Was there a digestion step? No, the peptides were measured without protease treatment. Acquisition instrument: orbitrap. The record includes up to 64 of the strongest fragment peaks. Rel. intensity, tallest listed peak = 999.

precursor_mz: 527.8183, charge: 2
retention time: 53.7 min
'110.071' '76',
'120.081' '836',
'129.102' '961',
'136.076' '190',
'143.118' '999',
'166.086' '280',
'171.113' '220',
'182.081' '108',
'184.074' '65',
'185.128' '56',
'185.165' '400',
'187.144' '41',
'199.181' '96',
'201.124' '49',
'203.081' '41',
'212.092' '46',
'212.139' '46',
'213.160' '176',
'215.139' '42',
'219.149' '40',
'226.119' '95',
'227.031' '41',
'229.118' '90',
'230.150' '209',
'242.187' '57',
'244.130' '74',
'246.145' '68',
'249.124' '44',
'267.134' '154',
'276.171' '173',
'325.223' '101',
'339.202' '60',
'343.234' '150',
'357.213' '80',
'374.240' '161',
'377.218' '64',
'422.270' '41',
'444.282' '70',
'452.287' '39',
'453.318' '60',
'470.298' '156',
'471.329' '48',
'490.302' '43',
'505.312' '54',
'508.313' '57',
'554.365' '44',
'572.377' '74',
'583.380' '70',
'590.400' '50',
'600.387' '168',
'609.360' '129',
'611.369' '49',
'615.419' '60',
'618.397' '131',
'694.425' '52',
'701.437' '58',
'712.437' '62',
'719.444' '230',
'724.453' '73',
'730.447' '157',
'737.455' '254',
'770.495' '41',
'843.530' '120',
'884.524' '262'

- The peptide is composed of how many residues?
  9 amino acid residues.

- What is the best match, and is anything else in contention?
    AVFKTKLTF, 0.99

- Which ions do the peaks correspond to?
  120.081 (Imm-F), 143.118 (a2), 166.086 (y1), 171.113 (b2), 187.144 (internal-LT-CO), 212.139 (internal-KT-H2O), 215.139 (internal-LT), 230.150 (internal-KT), 242.187 (internal-KL), 246.145 (y4-NH3 2+), 249.124 (y2-H2O), 267.134 (y2), 276.171 (internal-FK), 325.223 (internal-TKL-H2O), 343.234 (internal-TKL), 377.218 (internal-FKT), 444.282 (internal-TKLT), 471.329 (internal-KTKL), 490.302 (y4-H2O), 505.312 (internal-FKTK), 508.313 (y4), 609.360 (y5), 719.444 (y6-H2O), 737.455 (y6), 770.495 (b7-H2O), 884.524 (y7)
Likely interfering peptide: VLLDKIKNL, 2+, precursor 528.34. Ions: 213.160 (b2), 374.240 (y3), 615.419 (y5), 730.447 (y6), 843.530 (y7)